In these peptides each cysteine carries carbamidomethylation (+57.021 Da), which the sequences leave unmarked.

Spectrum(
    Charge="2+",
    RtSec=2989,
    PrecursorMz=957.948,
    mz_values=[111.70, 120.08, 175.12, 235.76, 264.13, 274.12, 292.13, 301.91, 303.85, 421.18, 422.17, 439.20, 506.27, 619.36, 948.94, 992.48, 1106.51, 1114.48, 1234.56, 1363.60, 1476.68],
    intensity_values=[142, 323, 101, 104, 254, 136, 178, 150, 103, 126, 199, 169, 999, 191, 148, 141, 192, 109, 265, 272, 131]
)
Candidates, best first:
  QYFLEQDNEEIPFSR | high
Modifications: none
Explained intensity: 83%
Bond coverage: 8 of 14
Precursor neutral mass: 1913.881 Da
Assignments: immonium F 120.08, y1 175.12, a2 264.13, b2-H2O 274.12, b2 292.13, b3-H2O 421.18, b3-NH3 422.17, b3 439.20, y4 506.27, y5 619.36, p-H2O++ 948.94, y9 1106.51, y10 1234.56, y11 1363.60, y12 1476.68

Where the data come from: The proteins had been digested by trypsin. Tandem mass spectra were obtained on Q Exactive by means of HCD fragmentation.